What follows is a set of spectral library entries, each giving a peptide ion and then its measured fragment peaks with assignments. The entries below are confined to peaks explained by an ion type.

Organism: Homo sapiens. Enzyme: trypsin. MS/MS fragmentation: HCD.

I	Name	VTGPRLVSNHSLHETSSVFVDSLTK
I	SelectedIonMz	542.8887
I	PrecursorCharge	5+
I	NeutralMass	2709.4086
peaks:
110.072[0.05] [immonium H]
120.081[1.00] [immonium F]
129.102[0.08] [y1-H2O]
130.086[0.02] [y1-NH3]
147.113[0.08] [y1]
173.128[0.05] [a2]
201.123[0.05] [b2]
230.150[0.02] [a3]
247.144[0.05] [b5-H2O++]
248.160[0.15] [y2]
331.689[0.03] [y6++]
361.243[0.04] [y3]
405.225[0.05] [y7++]
417.197[0.02] [int DSLT]
448.275[0.16] [y4]
509.939[0.05] [b14+++]
510.273[0.06] [b14+++ iso1]
531.292[0.02] [b10++]
546.281[0.02] [y5-NH3]
563.302[0.47] [y5]
572.632[0.07] [b16+++]
592.311[0.04] [y11++]
601.641[0.07] [b17+++]
644.360[0.03] [y6-H2O]
662.371[0.27] [y6]
699.880[0.08] [b13++]
764.404[0.10] [b14++]
805.921[0.03] [b15-H2O++]
809.438[0.19] [y7]
814.932[0.04] [b15++]
849.439[0.05] [b16-H2O++]
858.448[0.04] [b16++]
892.954[0.27] [b17-H2O++]
901.957[0.09] [b17++]
924.517[0.02] [b9]
942.489[0.11] [b18-H2O++]
951.492[0.05] [b18++]
Estimated probability: 99%

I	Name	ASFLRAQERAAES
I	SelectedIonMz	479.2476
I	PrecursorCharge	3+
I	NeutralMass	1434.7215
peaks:
102.055[0.04] [immonium E]
106.050[0.14] [y1]
120.081[0.35] [immonium F]
131.081[0.21] [a2]
159.076[0.17] [b2]
201.088[0.03] [int AE]
207.113[0.05] [int SF-CO]
217.081[0.05] [y2-H2O]
233.165[0.04] [int FL-CO]
235.108[0.02] [int SF]
261.158[0.02] [int FL]
509.257[0.09] [y9++]
530.287[0.02] [b9++]
556.796[0.05] [b10-H2O++]
601.328[0.05] [b11++]
630.329[0.15] [y11-H2O++]
639.333[1.00] [y11++]
662.316[0.02] [y6]
665.847[0.14] [b12++]
673.844[0.11] [y12-H2O++]
682.849[0.66] [y12++]
861.405[0.05] [y8]
Estimated probability: 99%

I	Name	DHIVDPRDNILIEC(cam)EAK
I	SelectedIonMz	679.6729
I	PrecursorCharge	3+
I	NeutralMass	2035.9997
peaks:
102.055[0.01] [immonium E]
110.071[0.03] [immonium H]
129.102[0.06] [y1-H2O]
130.086[0.04] [y1-NH3]
133.043[0.01] [immonium C(cam)]
147.112[0.06] [y1]
200.138[0.01] [y2-H2O]
218.149[0.09] [y2]
225.098[0.06] [a2]
235.082[0.04] [b2-H2O]
251.149[0.01] [int HI]
253.092[0.51] [b2]
254.161[0.02] [int PR]
290.080[0.02] [int EC(cam)]
328.185[0.02] [int IVD]
329.181[0.02] [y3-H2O]
347.191[0.01] [y3]
348.165[0.03] [b3-H2O]
361.119[0.01] [int C(cam)EA]
366.177[0.21] [b3]
369.187[0.02] [int DPR]
465.244[0.06] [b4]
507.221[0.05] [y4]
562.260[0.05] [b5-H2O]
580.272[0.27] [b5]
588.291[0.01] [b10++]
596.313[0.02] [int PRDNI]
636.264[0.04] [y5]
644.836[0.02] [b11++]
709.396[0.04] [int PRDNIL]
720.367[0.02] [y12-H2O++]
720.863[0.04] [y12-NH3++]
729.373[1.00] [y12++]
749.347[0.02] [y6]
765.896[0.01] [b13++]
836.417[0.03] [y14++]
862.427[0.02] [y7]
892.962[0.06] [y15++]
1089.554[0.01] [y9]
Estimated probability: 99%

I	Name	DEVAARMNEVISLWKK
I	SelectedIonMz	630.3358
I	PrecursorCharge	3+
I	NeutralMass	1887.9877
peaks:
102.055[0.11] [immonium E]
104.053[0.05] [immonium M]
129.102[0.47] [y1-H2O]
130.086[0.12] [y1-NH3]
147.113[0.19] [y1]
159.091[0.48] [immonium W]
173.128[0.04] [int IS-CO]
201.123[0.07] [int IS]
217.082[0.71] [a2]
245.076[1.00] [b2]
257.197[0.05] [y2-H2O]
275.207[0.18] [y2]
315.181[0.13] [int WK]
344.144[0.15] [b3]
387.199[0.04] [int SLW]
387.746[0.04] [y6++]
461.285[0.13] [y3]
508.725[0.05] [b9++]
548.979[0.04] [y14+++]
574.370[0.06] [y4]
661.403[0.28] [y5]
737.912[0.19] [y12++]
764.418[0.15] [y13-H2O++]
773.432[0.78] [y13++]
774.488[0.29] [y6]
814.452[0.08] [y14-NH3++]
822.964[0.56] [y14++]
873.556[0.05] [y7]
1016.444[0.24] [b9]
1115.517[0.10] [b10]
Estimated probability: 99%

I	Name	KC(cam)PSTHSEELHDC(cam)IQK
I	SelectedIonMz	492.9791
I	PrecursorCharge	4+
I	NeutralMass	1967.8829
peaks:
101.071[0.09] [immonium Q]
110.071[0.58] [immonium H]
129.102[1.00] [y1-H2O]
130.086[0.22] [y1-NH3]
133.043[0.13] [immonium C(cam)]
147.113[0.24] [y1]
217.082[0.06] [int SE]
257.160[0.05] [y2-H2O]
258.143[0.10] [y2-NH3]
271.121[0.07] [b2-H2O]
272.105[0.17] [b2-NH3]
275.171[0.06] [y2]
276.065[0.05] [int DC(cam)]
289.132[0.13] [b2]
400.689[0.13] [y6++]
457.232[0.11] [y7++]
464.200[0.04] [b8++]
465.880[0.06] [y11+++]
474.541[0.07] [b12+++]
488.474[0.05] [prec-H2O++++]
488.722[0.21] [prec-NH3++++]
488.971[0.21] [prec-NH3++++ iso1]
520.208[0.06] [b9-NH3++]
527.884[0.16] [b13+++]
528.726[0.12] [b9++]
548.286[0.07] [y4]
556.250[0.07] [b5-H2O]
557.242[0.06] [b5-NH3]
560.925[0.23] [y14+++]
574.266[0.04] [b5]
585.268[0.04] [b10++]
614.272[0.08] [y15+++]
629.791[0.18] [y10++]
663.311[0.20] [y5]
689.805[0.05] [y11-NH3++]
698.321[0.08] [y11++]
711.306[0.06] [b12++]
748.837[0.03] [y12++]
791.319[0.05] [b13++]
792.356[0.07] [y13++]
800.372[0.09] [y6]
Estimated probability: 99%